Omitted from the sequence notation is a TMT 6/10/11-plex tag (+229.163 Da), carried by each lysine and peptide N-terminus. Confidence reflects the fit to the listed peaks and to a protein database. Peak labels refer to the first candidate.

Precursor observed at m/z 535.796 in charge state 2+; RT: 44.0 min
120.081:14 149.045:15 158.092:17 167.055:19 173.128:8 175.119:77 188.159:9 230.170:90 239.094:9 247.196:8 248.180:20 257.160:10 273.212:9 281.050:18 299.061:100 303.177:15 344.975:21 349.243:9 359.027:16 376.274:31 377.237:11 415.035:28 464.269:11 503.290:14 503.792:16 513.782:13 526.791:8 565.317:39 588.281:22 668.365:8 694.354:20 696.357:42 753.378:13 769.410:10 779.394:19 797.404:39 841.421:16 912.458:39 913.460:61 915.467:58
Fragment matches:
tag ion 230.170
y_1 175.119
b_4 696.357
b_3 565.317
b_5 797.404
y_6 694.354
b_5-H2O 779.394
y_1-NH3 158.092
F immonium 120.081
b_2 464.269
b_1 377.237
a_5 769.410
y_2-NH3 257.160
a_1 349.243
p-H2O 2+ 526.791
a_4 668.365
Match: FSTMTVR, high
Modified residues: only the fixed ones
Calculated monoisotopic mass: 1069.5793 Da
Backbone bonds with an ion: 6 of 6
Observed mass: 1069.577 Da

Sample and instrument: The biological source of the sample is Drosophila melanogaster. Conditions of this sample: run type: fraction series; strain: w1118; material: thorax (skeletal muscle), male; mixed conditions: age 1 week and 8 weeks; fraction: 4. Cleavage enzyme: trypsin. For these measurements the instrument was Orbitrap Fusion and fragmentation was done by HCD.